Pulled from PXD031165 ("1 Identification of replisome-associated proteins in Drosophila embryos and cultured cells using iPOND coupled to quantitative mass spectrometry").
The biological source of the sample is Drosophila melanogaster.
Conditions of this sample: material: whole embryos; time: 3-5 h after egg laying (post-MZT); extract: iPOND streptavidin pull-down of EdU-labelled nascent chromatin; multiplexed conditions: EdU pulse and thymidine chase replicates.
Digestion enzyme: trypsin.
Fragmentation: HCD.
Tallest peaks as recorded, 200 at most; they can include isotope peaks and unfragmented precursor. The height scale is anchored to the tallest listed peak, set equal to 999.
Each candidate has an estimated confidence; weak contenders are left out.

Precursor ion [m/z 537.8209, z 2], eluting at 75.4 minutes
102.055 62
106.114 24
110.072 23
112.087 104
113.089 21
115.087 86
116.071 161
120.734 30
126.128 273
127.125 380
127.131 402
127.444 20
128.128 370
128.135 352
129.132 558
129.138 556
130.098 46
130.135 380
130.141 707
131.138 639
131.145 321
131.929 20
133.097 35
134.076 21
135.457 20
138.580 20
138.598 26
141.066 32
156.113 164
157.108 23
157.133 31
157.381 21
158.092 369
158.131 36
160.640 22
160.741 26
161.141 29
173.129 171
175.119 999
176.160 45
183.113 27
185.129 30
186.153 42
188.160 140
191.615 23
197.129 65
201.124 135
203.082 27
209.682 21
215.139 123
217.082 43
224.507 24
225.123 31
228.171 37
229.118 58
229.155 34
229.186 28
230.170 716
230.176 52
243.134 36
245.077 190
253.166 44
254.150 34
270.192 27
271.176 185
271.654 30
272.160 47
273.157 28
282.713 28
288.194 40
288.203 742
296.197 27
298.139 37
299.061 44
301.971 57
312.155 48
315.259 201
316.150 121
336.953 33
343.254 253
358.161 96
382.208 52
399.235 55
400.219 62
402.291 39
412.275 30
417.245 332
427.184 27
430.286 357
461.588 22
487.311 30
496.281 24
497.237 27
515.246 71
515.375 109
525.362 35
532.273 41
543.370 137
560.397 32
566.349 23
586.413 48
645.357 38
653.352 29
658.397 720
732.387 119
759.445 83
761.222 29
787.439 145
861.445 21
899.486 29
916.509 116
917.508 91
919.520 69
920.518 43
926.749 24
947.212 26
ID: [TMT6plex]-LSIDELR
Confidence: very likely, 85%
Other possibilities: [TMT6plex]-LSLDELR, long shot, 15%
I/L variants: identical fragment masses.
Modifications: a TMT 6/10/11-plex tag on the N-terminus | Monoisotopic mass: 1073.6284 Da | Precursor mass error: -1.0 ppm | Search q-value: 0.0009 | Stretches of unproven order: none
Fragment matches for the first candidate: 102.055 = immonium E; 112.087 = immonium R-NH3; 113.089 = immonium R-NH3 isotope; 126.128 = tag reporter; 127.125 = tag reporter; 127.131 = tag reporter; 128.128 = tag reporter; 128.135 = tag reporter; 129.132 = tag reporter; 129.138 = tag reporter; 130.135 = tag reporter; 130.141 = tag reporter; 131.138 = tag reporter; 131.145 = tag reporter; 157.108 = y1-H2O; 158.092 = y1-NH3; 173.129 = int SI-CO; 175.119 = y1; 183.113 = int SI-H2O; 201.124 = int SI; 215.139 = int EL-CO; 217.082 = int DE-CO; 225.123 = int EL-H2O; 229.118 = int ID; 230.170 = whole tag; 243.134 = int EL; 245.077 = int DE; 270.192 = y2-H2O; 271.176 = y2-NH3; 288.203 = y2; 298.139 = int SID-H2O; 315.259 = a1; 316.150 = int SID; 343.254 = b1; 358.161 = int IDE; 399.235 = y3-H2O; 400.219 = y3-NH3; 402.291 = a2; 412.275 = b2-H2O; 417.245 = y3; 430.286 = b2; 515.246 = y4-NH3; 515.375 = a3; 525.362 = b3-H2O; 532.273 = y4; 543.370 = b3; 645.357 = y5; 658.397 = b4; 732.387 = y6; 759.445 = a5; 787.439 = b5